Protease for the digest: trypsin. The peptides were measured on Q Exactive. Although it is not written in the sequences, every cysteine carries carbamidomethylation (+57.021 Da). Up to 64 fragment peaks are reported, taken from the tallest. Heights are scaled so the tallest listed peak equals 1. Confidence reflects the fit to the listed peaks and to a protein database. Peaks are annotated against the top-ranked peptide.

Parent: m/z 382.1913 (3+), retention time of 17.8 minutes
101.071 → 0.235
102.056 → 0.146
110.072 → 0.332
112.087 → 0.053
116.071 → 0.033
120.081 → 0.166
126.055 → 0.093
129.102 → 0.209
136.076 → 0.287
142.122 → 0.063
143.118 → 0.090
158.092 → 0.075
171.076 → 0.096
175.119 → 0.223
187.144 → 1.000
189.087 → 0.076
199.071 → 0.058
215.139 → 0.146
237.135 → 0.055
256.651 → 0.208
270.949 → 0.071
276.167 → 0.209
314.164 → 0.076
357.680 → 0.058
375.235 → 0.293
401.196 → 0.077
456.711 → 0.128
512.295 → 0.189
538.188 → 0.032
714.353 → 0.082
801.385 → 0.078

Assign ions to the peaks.
immonium E (102.056) | immonium H (110.072) | immonium R-NH3 (112.087) | y1-NH3+ (158.092) | y1+ (175.119) | a2+ (187.144) | b2+ (215.139) | int HV (237.135) | y4++ (256.651) | y2+ (276.167) | y5++ (314.164) | y6++ (357.680) | y3+ (375.235) | y7++ (401.196) | y8-H2O++ (456.711) | y4+ (512.295) | y6+ (714.353) | y7+ (801.385)

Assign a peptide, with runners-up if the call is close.
TLESSN(deam)HVTR
Posterior probability: 0.99

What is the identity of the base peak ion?
You are looking at a2+ at m/z 187.144, which corresponds to the first 2 residues (TL), charge 1+, minus CO.

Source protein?
Alpha-2-macroglobulin (A2M, F6RI47), residues 1400 to 1409.

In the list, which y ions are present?
y1, y2, y3, y4, y5, y6 and y7.